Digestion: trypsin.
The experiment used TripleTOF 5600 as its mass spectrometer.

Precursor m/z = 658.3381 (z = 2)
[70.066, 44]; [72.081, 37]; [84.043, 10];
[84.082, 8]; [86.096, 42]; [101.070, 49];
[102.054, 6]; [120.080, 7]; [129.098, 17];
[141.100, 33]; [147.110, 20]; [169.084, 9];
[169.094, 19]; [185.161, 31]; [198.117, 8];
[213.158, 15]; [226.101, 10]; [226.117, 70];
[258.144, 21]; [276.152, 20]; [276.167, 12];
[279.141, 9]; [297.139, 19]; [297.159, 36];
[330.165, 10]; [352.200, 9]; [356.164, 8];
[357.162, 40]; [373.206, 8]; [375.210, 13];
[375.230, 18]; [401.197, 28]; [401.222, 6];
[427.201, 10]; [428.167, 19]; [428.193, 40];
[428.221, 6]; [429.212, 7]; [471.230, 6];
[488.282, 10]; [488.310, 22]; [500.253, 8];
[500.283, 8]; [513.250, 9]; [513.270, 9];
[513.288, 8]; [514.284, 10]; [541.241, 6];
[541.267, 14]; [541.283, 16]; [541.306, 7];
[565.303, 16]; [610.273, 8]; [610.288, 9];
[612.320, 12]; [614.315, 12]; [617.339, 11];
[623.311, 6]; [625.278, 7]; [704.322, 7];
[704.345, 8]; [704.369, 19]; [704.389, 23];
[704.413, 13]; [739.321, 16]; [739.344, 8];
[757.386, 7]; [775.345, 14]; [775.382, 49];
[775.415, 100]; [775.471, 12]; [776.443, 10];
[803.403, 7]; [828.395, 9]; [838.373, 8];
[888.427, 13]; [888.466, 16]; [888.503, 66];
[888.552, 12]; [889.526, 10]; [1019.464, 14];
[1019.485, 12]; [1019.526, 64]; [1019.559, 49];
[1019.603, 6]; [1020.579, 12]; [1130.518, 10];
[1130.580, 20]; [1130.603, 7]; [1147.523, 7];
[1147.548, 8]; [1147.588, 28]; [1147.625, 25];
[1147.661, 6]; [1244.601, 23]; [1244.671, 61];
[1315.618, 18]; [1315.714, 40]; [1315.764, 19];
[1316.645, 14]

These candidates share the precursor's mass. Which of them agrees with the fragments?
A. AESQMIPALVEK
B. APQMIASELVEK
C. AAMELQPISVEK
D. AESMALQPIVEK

It's B: APQMIASELVEK.

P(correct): 0.99
Annotation:
775.415 y7
226.117 int PQ
888.503 y8
1244.671 y11
1019.559 y9
101.070 imm(Q)
70.066 imm(P)
86.096 imm(L/I)
1315.714 p
428.193 b4
357.162 int PQM
72.081 imm(V)
297.159 b3
141.100 a2
1147.588 y10
704.389 y6
488.310 y4
258.144 y2-H2O
147.110 y1
276.152 y2
1130.580 y10-NH3
169.094 b2
375.230 y3
541.283 b5
565.303 y10-H2O 2+
213.158 int LV
614.315 y11-NH3 2+
1020.579 y9 iso1
612.320 b6
617.339 y5
330.165 int SEL
84.043 imm(E-H2O)
279.141 b3-H2O
828.395 b8
513.288 a5
84.082 imm(K-NH3)
757.386 y7-H2O
102.054 imm(E)